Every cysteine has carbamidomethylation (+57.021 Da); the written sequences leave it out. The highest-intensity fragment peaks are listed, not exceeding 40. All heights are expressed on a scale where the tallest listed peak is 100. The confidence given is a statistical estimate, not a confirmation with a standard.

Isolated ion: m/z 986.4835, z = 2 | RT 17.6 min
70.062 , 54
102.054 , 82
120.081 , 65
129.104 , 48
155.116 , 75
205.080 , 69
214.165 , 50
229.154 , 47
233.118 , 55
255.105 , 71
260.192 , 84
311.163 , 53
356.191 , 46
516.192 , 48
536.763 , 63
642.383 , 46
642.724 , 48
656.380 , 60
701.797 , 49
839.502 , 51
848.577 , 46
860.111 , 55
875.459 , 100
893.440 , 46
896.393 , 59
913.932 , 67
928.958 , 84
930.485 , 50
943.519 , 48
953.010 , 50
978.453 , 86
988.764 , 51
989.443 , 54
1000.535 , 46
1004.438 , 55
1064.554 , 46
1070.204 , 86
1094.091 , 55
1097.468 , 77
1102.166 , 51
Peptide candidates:
1) DARDESIFYPEFNQLK: fairly confident
Modified residues: none
Chemical formula: C89H130N22O29
Theoretical neutral mass: 1970.9374 Da
Error: +7.6 ppm
Measured neutral mass: 1970.952 Da
Identified fragments: y2 at 260.192; y7 at 875.459; y14²⁺ at 893.440; y15²⁺ at 928.958; int NQL at 356.191; E immonium at 102.054; F immonium at 120.081

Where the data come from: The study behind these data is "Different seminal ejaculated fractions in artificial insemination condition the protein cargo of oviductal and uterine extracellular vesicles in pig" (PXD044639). The sample derives from Sus scrofa domesticus. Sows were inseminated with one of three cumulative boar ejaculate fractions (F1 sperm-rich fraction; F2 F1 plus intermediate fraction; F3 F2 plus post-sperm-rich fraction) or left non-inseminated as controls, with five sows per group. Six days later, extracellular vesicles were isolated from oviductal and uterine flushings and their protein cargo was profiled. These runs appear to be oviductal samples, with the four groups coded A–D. Sample conditions: strain: Large White x Landrace crossbred sows; time: day 6 after onset of estrus or insemination; method: Agilent 6550 Q-TOF, reversed-phase C18, positive ESI, auto MS/MS. Proteolysis was carried out with trypsin. Which fragmentation method? CID.